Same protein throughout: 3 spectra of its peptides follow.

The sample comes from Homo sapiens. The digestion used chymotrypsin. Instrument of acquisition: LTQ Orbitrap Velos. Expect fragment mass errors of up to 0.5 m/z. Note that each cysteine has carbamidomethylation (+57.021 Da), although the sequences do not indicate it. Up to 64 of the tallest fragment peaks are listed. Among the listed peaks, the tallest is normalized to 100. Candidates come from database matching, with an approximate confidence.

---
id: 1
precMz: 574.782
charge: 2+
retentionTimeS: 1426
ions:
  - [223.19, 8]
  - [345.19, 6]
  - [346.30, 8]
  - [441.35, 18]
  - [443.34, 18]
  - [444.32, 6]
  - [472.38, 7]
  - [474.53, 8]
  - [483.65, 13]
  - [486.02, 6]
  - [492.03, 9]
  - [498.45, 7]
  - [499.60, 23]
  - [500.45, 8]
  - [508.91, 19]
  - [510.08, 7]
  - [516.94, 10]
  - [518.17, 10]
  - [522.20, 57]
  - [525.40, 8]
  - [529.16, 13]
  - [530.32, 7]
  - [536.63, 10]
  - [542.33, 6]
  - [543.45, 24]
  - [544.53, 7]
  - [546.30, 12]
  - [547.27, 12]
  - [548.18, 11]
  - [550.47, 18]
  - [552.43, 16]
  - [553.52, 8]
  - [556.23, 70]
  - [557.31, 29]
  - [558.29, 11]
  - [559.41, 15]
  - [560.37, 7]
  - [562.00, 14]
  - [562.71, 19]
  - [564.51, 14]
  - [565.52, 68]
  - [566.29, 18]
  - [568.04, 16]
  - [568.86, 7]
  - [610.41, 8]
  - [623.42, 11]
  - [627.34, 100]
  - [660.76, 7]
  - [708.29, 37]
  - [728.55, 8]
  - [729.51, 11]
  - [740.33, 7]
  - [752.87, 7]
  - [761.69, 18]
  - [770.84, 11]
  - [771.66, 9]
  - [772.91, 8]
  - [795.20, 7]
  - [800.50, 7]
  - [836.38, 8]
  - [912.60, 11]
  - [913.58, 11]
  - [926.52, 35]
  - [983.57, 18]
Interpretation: VNVQGEDALGF
Conf.: high, 99%
Fragment matches:
mz,ion
223.19,y2
522.20,y5
708.29,y7
836.38,y8
441.35,b4
498.45,b5
627.34,b6
926.52,b9
983.57,b10
610.41,b6-NH3
565.52,prec-H2O++

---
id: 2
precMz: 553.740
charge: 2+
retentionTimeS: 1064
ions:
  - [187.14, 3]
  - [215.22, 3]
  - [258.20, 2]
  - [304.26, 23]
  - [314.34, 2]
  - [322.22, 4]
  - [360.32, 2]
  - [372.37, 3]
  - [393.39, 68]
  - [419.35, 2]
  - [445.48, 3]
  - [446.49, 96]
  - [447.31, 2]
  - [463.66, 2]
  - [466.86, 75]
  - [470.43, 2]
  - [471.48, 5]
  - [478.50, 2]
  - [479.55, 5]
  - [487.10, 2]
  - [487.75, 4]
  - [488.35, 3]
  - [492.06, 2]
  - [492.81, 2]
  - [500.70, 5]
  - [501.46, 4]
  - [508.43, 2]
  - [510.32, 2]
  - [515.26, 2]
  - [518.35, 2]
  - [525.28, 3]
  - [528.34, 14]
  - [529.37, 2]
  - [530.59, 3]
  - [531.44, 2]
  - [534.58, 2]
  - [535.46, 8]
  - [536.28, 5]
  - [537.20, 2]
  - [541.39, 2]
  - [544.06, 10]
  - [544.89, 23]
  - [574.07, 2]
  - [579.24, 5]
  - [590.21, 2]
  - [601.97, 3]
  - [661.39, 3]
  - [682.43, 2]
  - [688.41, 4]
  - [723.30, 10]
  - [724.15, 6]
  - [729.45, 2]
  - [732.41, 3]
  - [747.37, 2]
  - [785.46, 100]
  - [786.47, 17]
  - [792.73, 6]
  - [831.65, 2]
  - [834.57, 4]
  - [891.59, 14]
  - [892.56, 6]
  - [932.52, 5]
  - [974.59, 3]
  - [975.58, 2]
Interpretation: SSFPCPAGHF
Conf.: high, 99%
Fragment matches:
mz,ion
360.32,y3
528.34,y5
688.41,y6
785.46,y7
393.39,y7++
932.52,y8
466.86,y8++
322.22,b3
579.24,b5
747.37,b7
304.26,b3-H2O
544.89,prec-H2O++
529.37,y5 isotope
786.47,y7 isotope

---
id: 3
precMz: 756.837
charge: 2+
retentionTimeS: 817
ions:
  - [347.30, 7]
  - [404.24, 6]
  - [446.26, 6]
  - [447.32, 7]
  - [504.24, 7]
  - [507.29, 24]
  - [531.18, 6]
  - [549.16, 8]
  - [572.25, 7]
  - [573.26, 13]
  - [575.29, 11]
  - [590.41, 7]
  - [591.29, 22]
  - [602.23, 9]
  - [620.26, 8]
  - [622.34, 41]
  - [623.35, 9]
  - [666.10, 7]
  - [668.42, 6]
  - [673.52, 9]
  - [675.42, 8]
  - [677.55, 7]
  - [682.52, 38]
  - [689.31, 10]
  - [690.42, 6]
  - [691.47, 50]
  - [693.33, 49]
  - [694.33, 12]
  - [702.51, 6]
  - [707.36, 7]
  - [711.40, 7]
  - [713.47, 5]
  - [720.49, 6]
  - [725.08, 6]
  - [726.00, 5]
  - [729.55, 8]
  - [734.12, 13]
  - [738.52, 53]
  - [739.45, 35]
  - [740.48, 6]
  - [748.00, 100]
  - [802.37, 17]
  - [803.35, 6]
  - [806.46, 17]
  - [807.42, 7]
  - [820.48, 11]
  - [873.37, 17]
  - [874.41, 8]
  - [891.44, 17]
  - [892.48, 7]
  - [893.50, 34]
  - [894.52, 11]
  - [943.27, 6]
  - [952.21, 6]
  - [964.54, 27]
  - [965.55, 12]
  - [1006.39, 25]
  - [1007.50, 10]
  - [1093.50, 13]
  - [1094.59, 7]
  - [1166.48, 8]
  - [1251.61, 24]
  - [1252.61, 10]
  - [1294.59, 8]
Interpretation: CTGTEASLADCKSL
Conf.: high, 99%
Fragment matches:
mz,ion
347.30,y3
507.29,y4
622.34,y5
693.33,y6
806.46,y7
893.50,y8
447.32,y8++
964.54,y9
1093.50,y10
1251.61,y12
549.16,b5
620.26,b6
707.36,b7
820.48,b8
891.44,b9
1006.39,b10
1166.48,b11
1294.59,b12
691.47,b13++
675.42,y6-H2O
531.18,b5-H2O
602.23,b6-H2O
689.31,b7-H2O
802.37,b8-H2O
873.37,b9-H2O
748.00,prec-H2O++
623.35,y5 isotope
694.33,y6 isotope
803.35,b8-H2O isotope
807.42,y7 isotope
874.41,b9-H2O isotope
892.48,b9 isotope
894.52,y8 isotope
965.55,y9 isotope
1007.50,b10 isotope
1094.59,y10 isotope
1252.61,y12 isotope

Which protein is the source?
Galectin-3-binding protein (LGALS3BP, Q08380).

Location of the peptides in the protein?
CTGTEASLADCKSL (93-106), VNVQGEDALGF (159-169), SSFPCPAGHF (557-566).

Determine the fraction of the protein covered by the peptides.
6% (35 of 585 residues).